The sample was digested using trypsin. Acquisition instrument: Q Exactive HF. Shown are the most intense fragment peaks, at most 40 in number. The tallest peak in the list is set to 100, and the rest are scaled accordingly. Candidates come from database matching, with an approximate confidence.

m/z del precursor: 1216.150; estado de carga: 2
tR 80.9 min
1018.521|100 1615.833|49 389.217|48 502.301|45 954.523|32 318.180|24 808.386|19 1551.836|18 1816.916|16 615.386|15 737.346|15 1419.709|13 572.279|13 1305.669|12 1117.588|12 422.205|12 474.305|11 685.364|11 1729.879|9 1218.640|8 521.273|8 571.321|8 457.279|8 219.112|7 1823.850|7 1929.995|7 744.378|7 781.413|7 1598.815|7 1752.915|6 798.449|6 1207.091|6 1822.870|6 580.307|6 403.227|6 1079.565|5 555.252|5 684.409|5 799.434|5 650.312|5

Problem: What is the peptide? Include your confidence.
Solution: {"AFVAIISNPVNSTVPIASEVM[Oxidation]QK": "99%"}

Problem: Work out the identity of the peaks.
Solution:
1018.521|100 [y9+] 1615.833|49 [y15+] 389.217|48 [b4+] 502.301|45 [b5+] 954.523|32 [y9-CH4SO+] 318.180|24 [b3+] 808.386|19 [y7+] 1551.836|18 [y15-CH4SO+] 1816.916|16 [y17+] 615.386|15 [b6+] 737.346|15 [y6+] 1419.709|13 [y13+] 572.279|13 [unassigned] 1305.669|12 [y12+] 1117.588|12 [y10+] 422.205|12 [y3+] 474.305|11 [a5+] 685.364|11 [unassigned] 1729.879|9 [y16+] 1218.640|8 [y11+] 521.273|8 [y4+] 571.321|8 [unassigned] 457.279|8 [y4-CH4SO+] 219.112|7 [b2+] 1823.850|7 [unassigned] 1929.995|7 [y18+] 744.378|7 [unassigned] 781.413|7 [unassigned] 1598.815|7 [y15-NH3+] 1752.915|6 [y17-CH4SO+] 798.449|6 [b8-H2O+] 1207.091|6 [unassigned] 1822.870|6 [unassigned] 580.307|6 [unassigned] 403.227|6 [unassigned] 1079.565|5 [unassigned] 555.252|5 [unassigned] 684.409|5 [b7-H2O+] 799.434|5 [b8-NH3+] 650.312|5 [y5+]

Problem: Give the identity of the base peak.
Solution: m/z 1018.521 is due to y9+, that is, the last 9 residues (PIASEVMQK), charge 1+.

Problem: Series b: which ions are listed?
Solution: b2, b3, b4, b5 and b6.

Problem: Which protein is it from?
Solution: Malate dehydrogenase (A0A7M7Q803), residues 138 to 160.